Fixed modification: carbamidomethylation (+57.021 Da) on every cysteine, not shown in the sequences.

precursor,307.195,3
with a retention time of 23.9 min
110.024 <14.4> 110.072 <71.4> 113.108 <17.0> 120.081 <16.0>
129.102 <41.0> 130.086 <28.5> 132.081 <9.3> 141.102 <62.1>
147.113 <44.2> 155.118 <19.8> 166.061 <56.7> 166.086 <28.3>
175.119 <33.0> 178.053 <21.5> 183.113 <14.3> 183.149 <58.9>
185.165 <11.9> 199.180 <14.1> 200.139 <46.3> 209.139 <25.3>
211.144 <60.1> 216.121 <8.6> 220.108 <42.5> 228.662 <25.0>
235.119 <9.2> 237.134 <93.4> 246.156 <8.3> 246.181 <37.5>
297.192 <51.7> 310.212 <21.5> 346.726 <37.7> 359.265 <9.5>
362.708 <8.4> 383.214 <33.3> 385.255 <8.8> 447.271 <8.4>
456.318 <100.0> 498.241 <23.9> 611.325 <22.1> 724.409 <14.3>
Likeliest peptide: NIVHPLVK - 0.99
Modified residues: none
Calculated mass: 918.5651 Da
Share of listed intensity explained: 42%
Bonds covered: 6 of 7
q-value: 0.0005
Precursor neutral mass: 918.563 Da
Order taken from the database: N1-I2
Ions assigned:
| m/z | ion |
|---|---|
| 147.113 | y1 |
| 246.181 | y2 |
| 359.265 | y3 |
| 456.318 | y4 |
| 228.662 | y4++ |
| 297.192 | y5++ |
| 346.726 | y6++ |
| 129.102 | y1-H2O |
| 130.086 | y1-NH3 |
| 200.139 | a2 |
| 310.212 | int PLV |
| 447.271 | int IVHP |
| 110.072 | imm H |

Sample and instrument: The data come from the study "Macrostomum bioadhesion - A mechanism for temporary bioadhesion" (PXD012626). The sample analysed here came from Macrostomum lignano. Sample details: strain: DV1; material: adhesive footprints. Proteolysis was carried out with trypsin. MS instrument: Q Exactive | fragmentation: HCD.